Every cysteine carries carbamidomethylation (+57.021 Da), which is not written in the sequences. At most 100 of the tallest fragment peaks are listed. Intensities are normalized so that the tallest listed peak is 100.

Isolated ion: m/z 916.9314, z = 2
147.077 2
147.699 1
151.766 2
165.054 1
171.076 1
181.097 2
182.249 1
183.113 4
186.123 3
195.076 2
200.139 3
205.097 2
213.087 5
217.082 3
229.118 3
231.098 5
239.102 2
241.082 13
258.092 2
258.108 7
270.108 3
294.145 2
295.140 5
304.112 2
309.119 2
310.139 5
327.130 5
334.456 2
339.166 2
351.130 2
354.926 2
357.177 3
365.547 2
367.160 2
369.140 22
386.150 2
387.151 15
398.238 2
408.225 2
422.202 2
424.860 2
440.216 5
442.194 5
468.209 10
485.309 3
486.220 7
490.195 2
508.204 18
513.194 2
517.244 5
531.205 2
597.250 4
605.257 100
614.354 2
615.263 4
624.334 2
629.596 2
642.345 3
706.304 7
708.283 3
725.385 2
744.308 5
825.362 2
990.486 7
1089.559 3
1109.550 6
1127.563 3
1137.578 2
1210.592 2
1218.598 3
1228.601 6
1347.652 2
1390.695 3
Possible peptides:
1) EEQVEEVGKVTPPDGGY (confident)
Chemical formula: C79H121N19O31
Error: +0.4 ppm
Explained intensity: 75%
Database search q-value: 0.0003
Taxon: Caenorhabditis elegans
Neutral mass: 1831.848 Da
Peak assignments:
ion	m/z
y6	605.257
b3-H2O	369.140
y5	508.204
b3	387.151
b2-H2O	241.082
b4-H2O	468.209
internal-EQ	258.108
y10	990.486
y7	706.304
b4	486.220
b11	1228.601
b10-H2O	1109.550
internal-PPD	310.139
b6	744.308
a2	231.098
internal-PD	213.087
internal-PDGG	327.130
b5	615.263
b5-H2O	597.250
b10	1127.563
internal-GK	186.123
internal-PDG	270.108
internal-EQV	357.177
y11	1089.559
y12	1218.598
internal-VE	229.118
y5-H2O	490.195
b11-H2O	1210.592
y13	1347.652
internal-EQV-H2O	339.166
b7-H2O	825.362
y2	239.102
internal-PPDG	367.160

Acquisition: Sample organism: Caenorhabditis elegans. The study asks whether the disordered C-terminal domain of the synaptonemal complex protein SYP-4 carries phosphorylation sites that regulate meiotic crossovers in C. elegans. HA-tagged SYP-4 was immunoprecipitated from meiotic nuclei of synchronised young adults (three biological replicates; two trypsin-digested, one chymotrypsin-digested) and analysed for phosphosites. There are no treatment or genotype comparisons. Sample conditions: strain: syp-4::ha(ie29); gfp::cosa-1(meIs8); genotype: HA-tagged SYP-4, GFP-tagged COSA-1; material: meiotic nuclei from germline; time: young adult (48 hours after L1); medium: peptone-enriched nematode growth medium with E. coli OP50; treatment: bait: anti-HA antibody (SYP-4::HA); extract: anti-HA immunoprecipitation, in-gel digestion. The enzyme used for digestion was chymotrypsin.